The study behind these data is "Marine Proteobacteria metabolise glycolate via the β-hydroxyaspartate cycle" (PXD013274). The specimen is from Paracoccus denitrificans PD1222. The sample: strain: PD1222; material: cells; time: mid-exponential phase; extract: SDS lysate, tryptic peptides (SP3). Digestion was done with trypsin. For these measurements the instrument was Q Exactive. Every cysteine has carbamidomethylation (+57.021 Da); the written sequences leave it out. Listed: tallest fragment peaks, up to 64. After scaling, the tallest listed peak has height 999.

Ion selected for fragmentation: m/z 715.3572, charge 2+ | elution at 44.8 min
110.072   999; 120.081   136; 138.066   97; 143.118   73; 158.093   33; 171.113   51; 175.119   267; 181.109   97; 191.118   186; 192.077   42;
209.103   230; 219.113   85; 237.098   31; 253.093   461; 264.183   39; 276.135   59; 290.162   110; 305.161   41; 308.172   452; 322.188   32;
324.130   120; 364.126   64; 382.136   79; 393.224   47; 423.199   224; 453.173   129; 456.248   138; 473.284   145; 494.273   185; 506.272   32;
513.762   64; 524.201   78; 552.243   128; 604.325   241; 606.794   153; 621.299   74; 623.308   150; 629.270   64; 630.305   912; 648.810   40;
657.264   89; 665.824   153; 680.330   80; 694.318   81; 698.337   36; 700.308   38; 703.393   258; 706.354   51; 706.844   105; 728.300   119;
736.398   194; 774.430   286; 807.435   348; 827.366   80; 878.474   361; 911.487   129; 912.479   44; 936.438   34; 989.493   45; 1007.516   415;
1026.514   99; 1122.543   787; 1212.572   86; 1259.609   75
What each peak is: 110.072 immonium H, 120.081 immonium F, 143.118 a(2), 158.093 y(1)-NH3, 171.113 b(2), 175.119 y(1), 181.109 AH-CO internal, 209.103 AH internal, 253.093 HD internal, 290.162 b(3)-H2O, 305.161 y(2)-NH3, 308.172 b(3), 322.188 y(2), 324.130 AHD internal, 364.126 HDE-H2O internal, 382.136 HDE internal, 393.224 y(3), 423.199 b(4), 453.173 AHDE internal, 494.273 y(4), 552.243 b(5), 621.299 y(11)-H2O 2+, 630.305 y(11) 2+, 665.824 y(12) 2+, 694.318 b(7), 706.354 p-H2O 2+, 706.844 p-NH3 2+, 736.398 y(6), 807.435 y(7), 878.474 y(8), 936.438 b(9), 1007.516 y(9), 1122.543 y(10), 1259.609 y(11)
Putative peptide: VAHDEAALETAFR
P(correct): 99%
Other contenders: -
Mods: none; Elemental formula: C62H96N18O21; Monoisotopic mass: 1428.6997 Da; Precursor mass error: +0.1 ppm; Cleavages seen: 11 of 12; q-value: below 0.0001; From protein: Biotin carboxylase (Pden_1271, A1B1I2); Protein positions: 170-182; Species: Paracoccus denitrificans; Precursor neutral mass: 1428.700 Da
Probably co-isolated: AFGEDHAVMGGLAR (2+), giving 219.113 b(2), 276.135 b(3), 473.284 y(5), 604.325 y(6), 657.264 b(6), 703.393 y(7), 728.300 b(7), 774.430 y(8), 827.366 b(8), 911.487 y(9), 1026.514 y(10), 1212.572 y(12)